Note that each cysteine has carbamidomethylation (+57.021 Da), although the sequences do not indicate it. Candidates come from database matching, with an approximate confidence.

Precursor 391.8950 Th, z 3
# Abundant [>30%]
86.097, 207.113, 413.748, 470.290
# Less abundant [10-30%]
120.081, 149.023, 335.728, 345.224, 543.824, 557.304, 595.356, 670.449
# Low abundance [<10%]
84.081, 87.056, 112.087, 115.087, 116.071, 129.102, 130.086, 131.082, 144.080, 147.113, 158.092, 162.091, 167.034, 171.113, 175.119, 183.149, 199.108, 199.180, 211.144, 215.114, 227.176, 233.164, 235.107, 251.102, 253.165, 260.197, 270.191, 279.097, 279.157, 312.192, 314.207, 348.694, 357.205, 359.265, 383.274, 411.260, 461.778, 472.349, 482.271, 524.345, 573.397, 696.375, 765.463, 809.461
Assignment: SFLLRPDLGR 99%
Molecular formula: C53H88N16O14
Monoisotopic mass: 1172.6666 Da
Cleavages seen: 7 of 9
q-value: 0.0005
Protein match: Ethanolamine ammonia-lyase small subunit (eutC, A0ABX6EFD0)
Residues: 83-92
Order not shown by the fragments: P6-D7, L8-G9
Fragment annotation: 175.119: y1; 345.224: y3; 557.304: y5; 279.157: y5 2+; 357.205: y6 2+; 413.748: y7 2+; 470.290: y8 2+; 543.824: y9 2+; 235.107: b2; 158.092: y1-NH3; 215.114: y2-NH3; 696.375: y6-NH3; 348.694: y6-NH3 2+; 809.461: y7-NH3; 461.778: y8-NH3 2+; 207.113: a2; 171.113: internal LG; 199.180: internal LL-CO; 227.176: internal LL; 270.191: internal LR; 383.274: internal LLR; 482.271: internal LRPD; 86.097: Imm-L/I; 112.087: Imm-R-NH3; 120.081: Imm-F

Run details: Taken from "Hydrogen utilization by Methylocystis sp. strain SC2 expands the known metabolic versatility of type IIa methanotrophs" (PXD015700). Origin (species): Methylocystis hydrogenophila. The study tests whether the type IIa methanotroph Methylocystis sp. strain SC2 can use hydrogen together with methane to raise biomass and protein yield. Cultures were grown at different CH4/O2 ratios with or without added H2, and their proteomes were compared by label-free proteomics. Sample details: strain: SC2; material: cells. Protease for the digest: trypsin. Tandem mass spectra were obtained on Q Exactive.